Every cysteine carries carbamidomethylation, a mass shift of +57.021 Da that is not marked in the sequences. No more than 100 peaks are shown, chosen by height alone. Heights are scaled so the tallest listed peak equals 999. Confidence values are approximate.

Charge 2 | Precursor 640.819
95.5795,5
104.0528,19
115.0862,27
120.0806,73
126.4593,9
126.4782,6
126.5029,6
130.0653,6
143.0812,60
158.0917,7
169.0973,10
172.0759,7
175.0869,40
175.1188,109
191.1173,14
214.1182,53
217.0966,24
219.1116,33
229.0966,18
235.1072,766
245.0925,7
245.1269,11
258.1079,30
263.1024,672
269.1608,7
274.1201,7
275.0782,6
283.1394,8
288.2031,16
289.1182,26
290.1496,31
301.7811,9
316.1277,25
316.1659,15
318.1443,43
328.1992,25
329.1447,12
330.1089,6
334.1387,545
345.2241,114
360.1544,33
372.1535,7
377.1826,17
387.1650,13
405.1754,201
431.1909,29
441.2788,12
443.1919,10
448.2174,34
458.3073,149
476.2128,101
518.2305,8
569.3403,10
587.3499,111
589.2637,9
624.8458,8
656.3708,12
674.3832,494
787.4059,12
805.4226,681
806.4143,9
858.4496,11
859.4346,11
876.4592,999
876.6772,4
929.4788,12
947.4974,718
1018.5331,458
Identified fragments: 876.4592: y8, 235.1072: a2, 947.4974: y9, 805.4226: y7, 263.1024: b2, 334.1387: b3, 674.3832: y6, 1018.5331: y10, 405.1754: b4, 458.3073: y4, 345.2241: y3, 587.3499: y5, 175.1188: y1, 476.2128: b5, 120.0806: F immonium, 143.0812: internal AA, 214.1182: internal AAA, 448.2174: a5, 219.1116: internal FA, 290.1496: internal FAA, 115.0862: internal AA-CO, 316.1277: b3-H2O, 328.1992: y3-NH3, 104.0528: M immonium, 377.1826: a4, 288.2031: y2, 191.1173: internal FA-CO, 387.1650: b4-H2O, 656.3708: y6-H2O, 787.4059: y7-H2O, 441.2788: y4-NH3, 929.4788: y9-H2O, 858.4496: y8-H2O, 859.4346: y8-NH3, 569.3403: y5-H2O, 158.0917: y1-NH3, 274.1201: internal AAM, 245.0925: b2-H2O
Candidate: DFAAAMSELGIR
Conf.: 0.99
Chemical formula: C55H89N15O18S | Calculated monoisotopic mass: 1279.6231 Da | Explained intensity: 94% | Bond coverage: 10 of 11 | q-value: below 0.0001 | Protein's organism: Sordaria macrospora | Order not fixed by the main ion series: D1-F2

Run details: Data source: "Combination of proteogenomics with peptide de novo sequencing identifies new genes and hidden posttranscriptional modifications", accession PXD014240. The sample derives from Sordaria macrospora. Sample conditions: strain: R19027 (wild type); genotype: wild type; genome: PRJNA391581; material: mycelium; time: 7 days; medium: BMM liquid medium; method: trypsin digestion, pH 8. Proteins were cut into peptides with trypsin.